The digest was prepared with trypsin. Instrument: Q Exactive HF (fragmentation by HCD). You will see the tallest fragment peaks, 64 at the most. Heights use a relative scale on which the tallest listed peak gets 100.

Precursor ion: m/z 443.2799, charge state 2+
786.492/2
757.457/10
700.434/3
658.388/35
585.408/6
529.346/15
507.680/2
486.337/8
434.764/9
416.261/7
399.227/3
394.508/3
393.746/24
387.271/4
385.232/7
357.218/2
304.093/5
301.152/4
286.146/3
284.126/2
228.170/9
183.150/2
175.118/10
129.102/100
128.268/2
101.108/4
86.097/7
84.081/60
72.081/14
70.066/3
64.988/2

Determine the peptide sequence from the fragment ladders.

The precursor, m/z 443.2799 with charge state 2+, has neutral mass 884.545 Da.

y series, read from the C-terminus, beginning at water plus a proton (19.018):
y1 175.118: +156.100 = R
y3 387.271: +212.153 = perhaps L/I + V (order unknown)
y4 486.337: +99.066 = V
y5 585.408: +99.071 = V
y6 700.434: +115.026 = D
y7 757.457: +57.023 = G
Delta (MH+ - last y): 128.10 = K

Reading, N- to C-terminus: KGDVV[212.153]R (unresolved stretches are given as masses).

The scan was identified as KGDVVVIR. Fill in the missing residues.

VI accounts for the 212.153 gap (calc. 212.152).
Whole peptide: calculated 884.544 Da, measured 884.545.

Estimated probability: 98%
Identified fragments: [(84.081, "imm(K-NH3)"), (72.081, "imm(V)"), (757.457, "y7+"), (175.118, "y1+"), (434.764, "parent-NH3++"), (486.337, "y4+"), (86.097, "imm(L/I)"), (585.408, "y5+"), (101.108, "a1+"), (387.271, "y3+"), (301.152, "b3+"), (700.434, "y6+"), (284.126, "b3-NH3+")]